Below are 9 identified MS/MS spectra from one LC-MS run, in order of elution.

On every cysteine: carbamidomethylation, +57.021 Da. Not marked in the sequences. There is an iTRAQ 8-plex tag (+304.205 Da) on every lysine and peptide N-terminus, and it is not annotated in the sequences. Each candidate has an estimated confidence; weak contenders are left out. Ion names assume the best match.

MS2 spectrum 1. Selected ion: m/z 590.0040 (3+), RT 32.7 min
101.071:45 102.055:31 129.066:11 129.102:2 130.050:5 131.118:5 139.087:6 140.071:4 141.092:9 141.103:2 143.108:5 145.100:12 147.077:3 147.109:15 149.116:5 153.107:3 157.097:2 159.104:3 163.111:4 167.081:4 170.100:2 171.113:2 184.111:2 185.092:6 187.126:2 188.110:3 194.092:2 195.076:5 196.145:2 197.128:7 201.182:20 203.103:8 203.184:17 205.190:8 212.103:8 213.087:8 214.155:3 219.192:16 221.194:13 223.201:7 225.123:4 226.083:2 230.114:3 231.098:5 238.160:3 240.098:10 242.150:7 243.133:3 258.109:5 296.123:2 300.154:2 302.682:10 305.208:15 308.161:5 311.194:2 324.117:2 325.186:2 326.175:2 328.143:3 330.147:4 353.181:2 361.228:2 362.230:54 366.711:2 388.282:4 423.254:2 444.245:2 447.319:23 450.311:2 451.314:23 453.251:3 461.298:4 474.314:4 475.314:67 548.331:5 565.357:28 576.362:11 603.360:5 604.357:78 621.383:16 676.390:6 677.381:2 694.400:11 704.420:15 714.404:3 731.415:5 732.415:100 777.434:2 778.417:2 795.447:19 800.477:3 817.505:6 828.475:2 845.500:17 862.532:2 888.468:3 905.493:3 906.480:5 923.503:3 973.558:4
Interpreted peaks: 451.31 y1, 565.36 y2, 694.40 y3, 795.45 y4, 923.50 y5, 362.23 b1, 475.31 b2, 604.36 b3, 732.42 b4, 845.50 b5, 973.56 b6, 548.33 y2-NH3, 676.39 y3-H2O, 777.43 y4-H2O, 778.42 y4-NH3, 905.49 y5-H2O, 906.48 y5-NH3, 453.25 y5-H2O++, 714.40 b4-H2O, 828.48 b5-NH3, 447.32 a2, 576.36 a3, 704.42 a4, 817.51 a5, 203.10 internal-TE-CO, 212.10 internal-QT-H2O, 213.09 internal-TE-H2O, 214.16 internal-QL-CO, 225.12 internal-LE-H2O, 230.11 internal-QT, 231.10 internal-TE, 240.10 internal-EQ-H2O, 242.15 internal-QL, 243.13 internal-LE, 258.11 internal-EQ, 101.07 immonium Q, 102.06 immonium E, 305.21 intact tag
Best hit: GLEQLQTENK - 99%
Molecular formula: C62[13C]14H130N20[15N]2O25
Error: -4.9 ppm

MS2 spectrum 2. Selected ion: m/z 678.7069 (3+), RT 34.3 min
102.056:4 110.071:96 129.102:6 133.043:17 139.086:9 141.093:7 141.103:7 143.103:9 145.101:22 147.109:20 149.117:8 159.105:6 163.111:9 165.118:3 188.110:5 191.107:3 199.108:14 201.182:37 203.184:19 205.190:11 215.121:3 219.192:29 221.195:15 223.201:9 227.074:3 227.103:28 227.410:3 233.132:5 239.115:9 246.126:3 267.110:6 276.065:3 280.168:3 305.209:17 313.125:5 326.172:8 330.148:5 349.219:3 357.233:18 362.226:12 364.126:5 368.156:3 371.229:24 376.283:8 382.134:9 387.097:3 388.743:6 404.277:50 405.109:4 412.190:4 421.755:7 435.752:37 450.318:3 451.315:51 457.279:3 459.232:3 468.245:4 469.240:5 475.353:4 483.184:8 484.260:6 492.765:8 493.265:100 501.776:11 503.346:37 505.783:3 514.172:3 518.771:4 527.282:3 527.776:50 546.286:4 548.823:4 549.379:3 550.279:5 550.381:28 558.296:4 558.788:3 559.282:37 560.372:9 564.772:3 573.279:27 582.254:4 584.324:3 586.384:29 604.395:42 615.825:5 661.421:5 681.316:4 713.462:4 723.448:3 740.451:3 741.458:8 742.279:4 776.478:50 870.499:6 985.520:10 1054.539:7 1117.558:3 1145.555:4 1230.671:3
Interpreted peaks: 451.32 y1, 550.38 y2, 776.48 y4, 388.74 y4++, 404.28 b1, 503.35 b2, 604.40 b3, 741.46 b4, 371.23 b4++, 870.50 b5, 435.75 b5++, 985.52 b6, 493.27 b6++, 1145.56 b7, 573.28 b7++, 661.42 y3-H2O, 586.38 b3-H2O, 723.45 b4-H2O, 362.23 b4-H2O++, 484.26 b6-H2O++, 376.28 a1, 475.35 a2, 713.46 a4, 1117.56 a7, 199.11 internal-PE-CO, 227.10 internal-PE, 239.12 internal-TH, 267.11 internal-HE, 276.07 internal-DC, 326.17 internal-PEV, 364.13 internal-HED-H2O, 368.16 internal-THE, 382.13 internal-HED, 387.10 internal-EDC-H2O, 405.11 internal-EDC, 483.18 internal-THED, 102.06 immonium E, 110.07 immonium H, 133.04 immonium C(cam), 305.21 intact tag
Best hit: VVTHEDCIPEVK - 99%
Molecular formula: C75[13C]14H148N22[15N]2O27S
Error: -4.3 ppm
Organism: Capra hircus

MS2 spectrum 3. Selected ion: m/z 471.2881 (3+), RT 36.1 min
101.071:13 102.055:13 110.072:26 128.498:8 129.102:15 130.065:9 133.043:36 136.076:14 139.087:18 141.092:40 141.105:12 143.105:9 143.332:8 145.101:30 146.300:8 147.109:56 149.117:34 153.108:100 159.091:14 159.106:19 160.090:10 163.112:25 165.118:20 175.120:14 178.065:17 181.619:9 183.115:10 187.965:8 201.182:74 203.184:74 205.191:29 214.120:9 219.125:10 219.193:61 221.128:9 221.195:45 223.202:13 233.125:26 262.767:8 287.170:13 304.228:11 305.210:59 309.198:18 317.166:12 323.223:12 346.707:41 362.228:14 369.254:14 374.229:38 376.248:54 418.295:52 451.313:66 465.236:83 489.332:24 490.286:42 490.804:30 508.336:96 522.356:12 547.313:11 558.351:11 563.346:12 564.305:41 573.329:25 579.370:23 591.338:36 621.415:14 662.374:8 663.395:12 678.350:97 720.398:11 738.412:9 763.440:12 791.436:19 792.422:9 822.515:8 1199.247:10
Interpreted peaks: 451.31 y1, 508.34 y2, 621.42 y3, 465.24 b1, 564.31 b2, 678.35 b3, 791.44 b4, 763.44 a4, 305.21 intact tag
Best hit: CVNLIGK - 98%
Molecular formula: C48[13C]14H110N16[15N]2O16S
Error: -3.8 ppm

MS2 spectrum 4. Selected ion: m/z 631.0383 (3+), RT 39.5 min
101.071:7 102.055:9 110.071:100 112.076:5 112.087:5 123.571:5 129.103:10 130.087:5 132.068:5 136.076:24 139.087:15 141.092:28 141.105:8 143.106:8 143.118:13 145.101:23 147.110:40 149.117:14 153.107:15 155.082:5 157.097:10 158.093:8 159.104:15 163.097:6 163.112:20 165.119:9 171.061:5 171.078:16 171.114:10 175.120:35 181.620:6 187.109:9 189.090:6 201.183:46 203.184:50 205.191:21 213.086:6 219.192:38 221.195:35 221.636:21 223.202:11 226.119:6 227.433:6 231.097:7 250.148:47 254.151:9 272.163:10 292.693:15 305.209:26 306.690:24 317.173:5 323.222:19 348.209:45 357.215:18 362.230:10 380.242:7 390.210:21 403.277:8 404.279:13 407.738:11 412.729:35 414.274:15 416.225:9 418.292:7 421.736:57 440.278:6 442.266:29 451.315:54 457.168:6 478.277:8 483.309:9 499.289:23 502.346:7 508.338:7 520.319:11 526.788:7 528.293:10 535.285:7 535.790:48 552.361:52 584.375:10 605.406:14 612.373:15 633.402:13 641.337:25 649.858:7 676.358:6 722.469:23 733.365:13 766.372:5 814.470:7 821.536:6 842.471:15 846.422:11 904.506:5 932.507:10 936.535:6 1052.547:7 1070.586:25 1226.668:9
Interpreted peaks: 451.32 y1, 552.36 y2, 722.47 y4, 821.54 y5, 442.27 b1, 221.64 b1++, 499.29 b2, 250.15 b2++, 612.37 b3, 306.69 b3++, 357.22 b4++, 842.47 b5, 421.74 b5++, 478.28 b6++, 1070.59 b7, 535.79 b7++, 1226.67 b9, 348.21 b4-H2O++, 412.73 b5-H2O++, 526.79 b7-H2O++, 414.27 a1, 584.38 a3, 814.47 a5, 129.10 internal-VG-CO, 143.12 internal-GL-CO, 157.10 internal-VG, 171.11 internal-GL, 213.09 internal-TE-H2O, 231.10 internal-TE, 102.06 immonium E, 110.07 immonium H, 305.21 intact tag
Best hit: HGLTELDVGITK - 99%
Molecular formula: C70[13C]14H143N21[15N]2O25
Error: -5.6 ppm

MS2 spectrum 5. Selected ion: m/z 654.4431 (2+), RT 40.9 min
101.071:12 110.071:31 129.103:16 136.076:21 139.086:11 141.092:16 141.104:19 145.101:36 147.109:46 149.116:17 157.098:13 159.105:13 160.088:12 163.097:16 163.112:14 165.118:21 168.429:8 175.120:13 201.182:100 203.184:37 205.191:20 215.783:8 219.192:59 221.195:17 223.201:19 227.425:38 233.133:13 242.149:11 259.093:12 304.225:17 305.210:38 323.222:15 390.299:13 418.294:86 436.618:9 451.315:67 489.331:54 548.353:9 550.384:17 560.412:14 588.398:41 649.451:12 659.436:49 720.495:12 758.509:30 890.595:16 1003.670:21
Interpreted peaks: 451.32 y1, 550.38 y2, 649.45 y3, 720.50 y4, 890.60 y6, 418.29 b1, 489.33 b2, 588.40 b3, 659.44 b4, 758.51 b5, 390.30 a1, 242.15 internal-AVA, 305.21 intact tag
Best hit: LAVAVVK - 90% / IAVAVVK - 10%
Mass alone cannot separate the I and L versions.
Molecular formula: C47[13C]14H110N14[15N]2O14
Error: -6.2 ppm

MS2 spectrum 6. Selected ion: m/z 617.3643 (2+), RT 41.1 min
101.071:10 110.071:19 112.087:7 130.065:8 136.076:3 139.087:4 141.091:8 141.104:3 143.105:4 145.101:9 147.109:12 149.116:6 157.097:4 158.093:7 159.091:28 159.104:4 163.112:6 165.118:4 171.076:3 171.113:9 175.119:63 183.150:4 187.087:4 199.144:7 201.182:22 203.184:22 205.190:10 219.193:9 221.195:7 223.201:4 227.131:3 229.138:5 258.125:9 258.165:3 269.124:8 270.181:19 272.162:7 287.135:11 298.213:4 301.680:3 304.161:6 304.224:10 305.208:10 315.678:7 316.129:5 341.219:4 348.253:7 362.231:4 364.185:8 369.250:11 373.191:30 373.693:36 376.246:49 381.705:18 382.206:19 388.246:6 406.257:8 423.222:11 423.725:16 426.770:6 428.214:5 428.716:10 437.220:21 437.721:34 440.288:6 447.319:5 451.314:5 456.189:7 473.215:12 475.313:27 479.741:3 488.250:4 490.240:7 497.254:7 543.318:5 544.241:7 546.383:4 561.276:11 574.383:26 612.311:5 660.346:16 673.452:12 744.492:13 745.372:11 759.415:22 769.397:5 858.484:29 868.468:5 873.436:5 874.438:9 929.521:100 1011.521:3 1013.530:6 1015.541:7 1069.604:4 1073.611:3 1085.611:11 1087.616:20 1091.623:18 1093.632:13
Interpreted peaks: 175.12 y1, 304.16 y2, 490.24 y3, 561.28 y4, 660.35 y5, 759.42 y6, 858.48 y7, 376.25 b1, 475.31 b2, 574.38 b3, 673.45 b4, 744.49 b5, 158.09 y1-NH3, 287.14 y2-NH3, 473.22 y3-NH3, 348.25 a1, 447.32 a2, 270.18 internal-VVA, 298.21 internal-VVV, 369.25 internal-VVVA, 112.09 immonium R-NH3, 159.09 immonium W
Best hit: AVVVAWER - 99%
Molecular formula: C50[13C]7H92N15[15N]O14
Error: -3.5 ppm
Organism: Capra hircus

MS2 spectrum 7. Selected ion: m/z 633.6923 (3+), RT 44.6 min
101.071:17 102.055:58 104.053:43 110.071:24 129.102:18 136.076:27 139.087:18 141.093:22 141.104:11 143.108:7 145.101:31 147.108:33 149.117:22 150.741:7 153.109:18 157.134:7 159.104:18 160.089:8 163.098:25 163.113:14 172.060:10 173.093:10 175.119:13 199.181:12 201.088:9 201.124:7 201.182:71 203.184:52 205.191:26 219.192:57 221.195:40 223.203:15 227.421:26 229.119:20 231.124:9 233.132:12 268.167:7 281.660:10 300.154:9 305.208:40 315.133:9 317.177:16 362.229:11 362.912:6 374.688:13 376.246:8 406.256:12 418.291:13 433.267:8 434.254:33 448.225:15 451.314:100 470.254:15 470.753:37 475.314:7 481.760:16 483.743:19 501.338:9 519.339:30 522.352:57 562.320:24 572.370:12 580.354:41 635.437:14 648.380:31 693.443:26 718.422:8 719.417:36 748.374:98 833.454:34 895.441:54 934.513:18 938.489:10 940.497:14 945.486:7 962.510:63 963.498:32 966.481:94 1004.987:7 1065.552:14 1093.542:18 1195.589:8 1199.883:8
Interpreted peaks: 451.31 y1, 580.35 y2, 693.44 y3, 406.26 b1, 519.34 b2, 648.38 b3, 719.42 b4, 833.45 b5, 1093.54 b7, 102.06 immonium E, 104.05 immonium M, 305.21 intact tag
Best hit: TLEANEMLLEK - 99%
Molecular formula: C69[13C]14H143N19[15N]2O26S
Error: -4.9 ppm

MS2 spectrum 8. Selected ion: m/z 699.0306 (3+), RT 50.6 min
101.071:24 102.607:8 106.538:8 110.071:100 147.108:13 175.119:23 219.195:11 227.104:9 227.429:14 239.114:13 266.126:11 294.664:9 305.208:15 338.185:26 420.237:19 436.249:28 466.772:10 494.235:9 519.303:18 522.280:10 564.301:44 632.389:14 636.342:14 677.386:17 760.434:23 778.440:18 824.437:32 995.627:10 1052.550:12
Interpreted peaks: 175.12 y1, 338.19 y2, 824.44 y6, 1052.55 y8, 436.25 b1, 564.30 b2, 677.39 b3, 778.44 b4, 522.28 b6++, 636.34 b8++, 760.43 b4-H2O, 227.10 internal-PE, 239.11 internal-TH, 266.13 internal-HQ, 494.24 internal-HQLD, 101.07 immonium Q, 110.07 immonium H
Best hit: MQLTHQLDLFPEYR - 99%
Molecular formula: C88[13C]7H147N24[15N]O26S
Error: -8.4 ppm

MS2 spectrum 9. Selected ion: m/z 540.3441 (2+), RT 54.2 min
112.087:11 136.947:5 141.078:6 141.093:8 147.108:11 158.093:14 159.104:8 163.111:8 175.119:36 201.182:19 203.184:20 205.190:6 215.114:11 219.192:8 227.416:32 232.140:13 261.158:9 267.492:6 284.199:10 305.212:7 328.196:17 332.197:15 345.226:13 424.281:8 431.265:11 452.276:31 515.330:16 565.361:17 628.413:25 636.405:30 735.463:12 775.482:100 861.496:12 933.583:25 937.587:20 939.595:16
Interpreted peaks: 175.12 y1, 232.14 y2, 345.23 y3, 515.33 y5, 628.41 y6, 452.28 b1, 565.36 b2, 636.41 b3, 735.46 b4, 158.09 y1-NH3, 215.11 y2-NH3, 328.20 y3-NH3, 424.28 a1, 284.20 internal-LAV, 112.09 immonium R-NH3, 305.21 intact tag
Best hit: FLAVLGR - 99%
Molecular formula: C44[13C]7H86N13[15N]O11
Error: -6.4 ppm

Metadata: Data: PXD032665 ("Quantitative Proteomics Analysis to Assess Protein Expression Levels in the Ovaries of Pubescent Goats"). This one is from Capra hircus. Conditions of this sample: strain: Anhui white goat; material: ovary; itraq mix: prepubertal and pubertal ovaries. Proteins were digested with trypsin. The mass spectrometer used for acquisition was Q Exactive HF.